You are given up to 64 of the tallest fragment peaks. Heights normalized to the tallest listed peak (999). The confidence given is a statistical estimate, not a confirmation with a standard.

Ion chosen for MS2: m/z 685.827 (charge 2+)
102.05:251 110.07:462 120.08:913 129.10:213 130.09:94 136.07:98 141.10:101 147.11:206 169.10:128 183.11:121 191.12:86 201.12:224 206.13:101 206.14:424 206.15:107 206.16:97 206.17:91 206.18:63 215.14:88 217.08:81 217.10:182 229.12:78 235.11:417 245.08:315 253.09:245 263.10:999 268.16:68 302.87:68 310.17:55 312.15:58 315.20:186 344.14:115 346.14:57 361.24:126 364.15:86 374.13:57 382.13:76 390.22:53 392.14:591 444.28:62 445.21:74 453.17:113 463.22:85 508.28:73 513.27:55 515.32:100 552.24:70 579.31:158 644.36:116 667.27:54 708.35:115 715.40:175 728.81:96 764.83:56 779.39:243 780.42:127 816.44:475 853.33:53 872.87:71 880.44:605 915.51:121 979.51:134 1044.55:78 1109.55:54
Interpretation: FDEVTAEAM(+15.99)TLK, 0.99
Modified residues: oxidation on M9
Elemental formula: C59H95N13O22S
Theoretical neutral mass: 1369.6435 Da
Protein match: Titin (Ttn, A2ASS6)
Residues: 21874-21885
Species: Mus musculus
Measured neutral mass: 1369.639 Da
Stretches of unproven order: F1-D2, T10-L11
Annotation:
immonium E: 102.05
immonium F: 120.08
y1-H2O: 129.10
y1-NH3: 130.09
y1: 147.11
internal-VT-H2O: 183.11
internal-VT: 201.12
internal-TL: 215.14
internal-DE-CO: 217.08
internal-EV: 229.12
a2: 235.11
internal-DE: 245.08
b2: 263.10
internal-DEV: 344.14
y3: 361.24
a3: 364.15
b3-H2O: 374.13
b3: 392.14
y4-CH4SO: 444.28
y4: 508.28
y5-CH4SO: 515.32
y5: 579.31
y6-CH4SO: 644.36
y6: 708.35
y7-CH4SO: 715.40
y7: 779.39
y8-CH4SO: 816.44
y8: 880.44
y9-CH4SO: 915.51
y9: 979.51
y10-CH4SO: 1044.55

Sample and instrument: Sampled organism(s): Mus musculus. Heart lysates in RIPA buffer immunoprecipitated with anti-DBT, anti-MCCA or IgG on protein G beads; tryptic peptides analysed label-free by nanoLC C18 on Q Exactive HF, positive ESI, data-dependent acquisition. Conditions of this sample: treatment: anti-DBT antibody pull-down. Protein digestion was performed with trypsin. Fragmentation technique: HCD.